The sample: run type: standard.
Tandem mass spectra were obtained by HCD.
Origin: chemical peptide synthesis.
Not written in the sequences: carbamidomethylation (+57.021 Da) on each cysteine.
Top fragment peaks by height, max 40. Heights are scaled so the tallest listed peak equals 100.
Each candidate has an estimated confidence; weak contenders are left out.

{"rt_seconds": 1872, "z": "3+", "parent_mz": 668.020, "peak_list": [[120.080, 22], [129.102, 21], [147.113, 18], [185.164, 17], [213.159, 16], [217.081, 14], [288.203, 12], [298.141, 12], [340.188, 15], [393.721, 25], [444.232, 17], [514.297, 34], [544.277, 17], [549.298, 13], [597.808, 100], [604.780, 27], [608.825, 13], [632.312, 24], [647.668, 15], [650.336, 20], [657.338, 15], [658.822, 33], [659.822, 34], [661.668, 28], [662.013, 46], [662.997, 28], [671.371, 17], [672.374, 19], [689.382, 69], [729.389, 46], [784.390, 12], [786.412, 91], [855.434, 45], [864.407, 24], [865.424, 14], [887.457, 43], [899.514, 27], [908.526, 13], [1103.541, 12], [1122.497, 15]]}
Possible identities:
1. TGTKSTLPISETGGGTPELR: strong
Mods: none
Calculated monoisotopic mass: 2001.0378 Da
Intensity explained: 49%
Neutral mass: 2001.038 Da
Order taken from the database: T1-L7, S10-E11, G15-T16, P17-E18, L19-R20
Peaks accounted for:
- int SE, 217.081
- y2, 288.203
- int PEL, 340.188
- b8 2+, 393.721
- y9 2+, 444.232
- y4, 514.297
- b11-H2O 2+, 549.298
- b12 2+, 608.825
- y13 2+, 657.338
- precursor-H2O 3+, 662.013
- b7-H2O, 671.371
- y6, 672.374
- b7, 689.382
- y7, 729.389
- y8, 786.412
- y9, 887.457
- b9, 899.514
- y11, 1103.541